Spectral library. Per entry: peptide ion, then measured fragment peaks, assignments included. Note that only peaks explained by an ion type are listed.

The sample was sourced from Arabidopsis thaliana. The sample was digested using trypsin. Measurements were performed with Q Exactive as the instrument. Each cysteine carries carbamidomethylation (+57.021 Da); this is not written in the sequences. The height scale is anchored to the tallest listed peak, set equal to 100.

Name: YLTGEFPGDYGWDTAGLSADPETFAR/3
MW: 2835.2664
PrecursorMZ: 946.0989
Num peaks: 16
494.273 6 y4
564.270 6 b5
676.272 3 PGDYGW internal
683.338 3 a6
693.329 7 b6-H2O
711.342 11 b6
720.374 100 y6
835.401 26 y7
906.436 29 y8
980.443 6 b9
993.467 67 y9
1106.549 12 y10
1143.501 5 b10
1163.575 52 y11
1201.528 8 y22++
1234.625 14 y12
Probability correct: 99%

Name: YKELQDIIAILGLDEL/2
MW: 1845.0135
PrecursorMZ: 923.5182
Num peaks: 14
399.225 26 LGLD internal
528.270 13 y5-H2O
546.283 10 y5
641.355 8 y6-H2O
659.363 27 y6
662.357 7 b5
777.377 15 b6
873.449 9 b7-NH3
890.464 37 b7
1003.549 45 b8
1074.590 100 b9
1187.672 97 b10
1300.760 38 b11
1357.770 43 b12
Probability correct: 99%